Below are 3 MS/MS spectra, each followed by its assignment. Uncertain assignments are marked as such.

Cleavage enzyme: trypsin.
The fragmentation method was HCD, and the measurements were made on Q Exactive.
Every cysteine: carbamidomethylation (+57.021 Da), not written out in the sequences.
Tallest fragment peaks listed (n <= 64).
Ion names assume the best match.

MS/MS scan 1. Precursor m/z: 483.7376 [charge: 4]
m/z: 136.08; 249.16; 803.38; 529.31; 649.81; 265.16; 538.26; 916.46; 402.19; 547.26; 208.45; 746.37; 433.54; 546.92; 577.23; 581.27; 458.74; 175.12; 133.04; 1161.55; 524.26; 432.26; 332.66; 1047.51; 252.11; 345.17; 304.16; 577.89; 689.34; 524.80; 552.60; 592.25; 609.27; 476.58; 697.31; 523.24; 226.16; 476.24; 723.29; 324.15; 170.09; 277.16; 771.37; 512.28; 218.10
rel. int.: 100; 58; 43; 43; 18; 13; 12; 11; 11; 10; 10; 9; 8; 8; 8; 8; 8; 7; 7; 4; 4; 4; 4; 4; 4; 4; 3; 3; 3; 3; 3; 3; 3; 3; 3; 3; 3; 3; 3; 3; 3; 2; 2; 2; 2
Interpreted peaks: none
Rank 1: unknown

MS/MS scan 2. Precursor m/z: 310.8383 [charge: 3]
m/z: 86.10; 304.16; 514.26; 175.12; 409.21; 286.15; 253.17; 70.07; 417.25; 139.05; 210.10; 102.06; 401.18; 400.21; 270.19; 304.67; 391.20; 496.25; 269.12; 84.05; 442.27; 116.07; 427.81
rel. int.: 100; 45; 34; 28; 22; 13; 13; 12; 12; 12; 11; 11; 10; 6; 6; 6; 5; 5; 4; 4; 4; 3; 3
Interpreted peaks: imm E-H2O (84.05), imm L/I (86.10), imm E (102.06), y1 (175.12), b2-NH3 (253.17), b2 (270.19), y2-H2O (286.15), y2 (304.16), y6-H2O++ (400.21), internal RED (401.18), y6++ (409.21), y3 (417.25), b4-H2O (496.25), b4 (514.26)
Rank 1: LREDLER
Conf.: highly likely
Alternatives: -

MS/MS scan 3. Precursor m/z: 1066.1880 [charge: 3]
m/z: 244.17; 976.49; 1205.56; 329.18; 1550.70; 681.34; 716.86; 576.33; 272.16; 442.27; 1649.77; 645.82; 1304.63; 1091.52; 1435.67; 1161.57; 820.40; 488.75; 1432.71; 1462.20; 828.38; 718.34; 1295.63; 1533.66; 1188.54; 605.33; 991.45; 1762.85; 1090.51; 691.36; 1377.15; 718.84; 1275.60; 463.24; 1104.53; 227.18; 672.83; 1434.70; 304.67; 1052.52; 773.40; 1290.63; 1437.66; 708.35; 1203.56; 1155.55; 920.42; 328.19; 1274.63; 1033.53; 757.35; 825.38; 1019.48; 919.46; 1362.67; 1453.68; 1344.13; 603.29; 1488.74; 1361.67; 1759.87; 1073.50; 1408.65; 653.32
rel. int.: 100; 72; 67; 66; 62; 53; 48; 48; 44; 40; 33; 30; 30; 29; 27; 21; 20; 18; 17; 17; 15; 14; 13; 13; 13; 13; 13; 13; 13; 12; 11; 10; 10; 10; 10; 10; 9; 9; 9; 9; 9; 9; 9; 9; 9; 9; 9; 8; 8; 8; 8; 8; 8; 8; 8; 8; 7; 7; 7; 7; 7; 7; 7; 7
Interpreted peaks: y8++ (488.75), y10++ (603.29), y12++ (718.34), y8 (976.49), y17-H2O++ (991.45), y9-H2O (1073.50), y9 (1091.52), y10-NH3 (1188.54), y10 (1205.56), y12 (1435.67), y13-NH3 (1533.66), y13 (1550.70), y14-CH4SO (1649.77)
Rank 1: ADMVAHVFHSVASKYDVMNDLM(ox)SFGIHR isolated at M+3
Conf.: about even
Alternatives: -